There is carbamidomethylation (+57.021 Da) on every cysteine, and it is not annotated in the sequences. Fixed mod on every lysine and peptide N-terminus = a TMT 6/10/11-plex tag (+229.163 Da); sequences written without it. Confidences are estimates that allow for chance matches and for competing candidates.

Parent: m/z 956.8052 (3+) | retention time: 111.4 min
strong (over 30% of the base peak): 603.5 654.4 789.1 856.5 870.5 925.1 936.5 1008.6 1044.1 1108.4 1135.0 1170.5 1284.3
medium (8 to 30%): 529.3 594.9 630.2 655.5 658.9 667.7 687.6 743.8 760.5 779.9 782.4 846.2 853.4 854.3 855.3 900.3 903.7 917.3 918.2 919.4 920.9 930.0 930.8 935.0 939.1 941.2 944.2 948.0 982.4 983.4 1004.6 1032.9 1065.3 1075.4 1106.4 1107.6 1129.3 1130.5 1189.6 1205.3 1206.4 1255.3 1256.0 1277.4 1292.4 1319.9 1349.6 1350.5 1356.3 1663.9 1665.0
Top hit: ERECGQTDQWGYFEAQPVLVAR
Match confidence: confident, 99%
Formula: C123[13C]4H191N34[15N]O39S | Calculated monoisotopic mass: 2867.3864 Da | Precursor mass error: +2.6 ppm | Share of listed intensity explained: 46% | Bonds covered: 12 of 21 | Source protein: Claudin-23 (CLDN23, Q96B33) | Protein positions: 60-81 | Species: Homo sapiens | Stretches of unproven order: R2-C4, Q6-D8, Q9-W10, P17-V18, L19-R22
Peaks accounted for: 603.5 b8++, 654.4 y6, 655.5 y6 isotope, 760.5 b10++, 779.9 b11-H2O++, 782.4 y7, 789.1 b11++, 853.4 y8, 870.5 b12++, 935.0 b13-H2O++, 944.2 b13++, 982.4 y9, 983.4 y9 isotope, 1004.6 y17++, 1008.6 b14++, 1032.9 y18++, 1044.1 b15++, 1108.4 b16++, 1129.3 y10, 1130.5 y10 isotope, 1205.3 b8, 1206.4 b18++, 1256.0 y21++, 1292.4 y11, 1349.6 y12

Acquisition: Material from Homo sapiens was analysed. Sample details: run type: fraction series; material: hiPSC-derived pancreatic endocrine cells and adult pancreatic islets (mixed in TMT pool); extract: basic pH reversed-phase peptide fraction. Digestion protease: trypsin. Instrument and fragmentation method: Orbitrap Fusion, CID. Expect fragment mass errors of up to 0.5 m/z.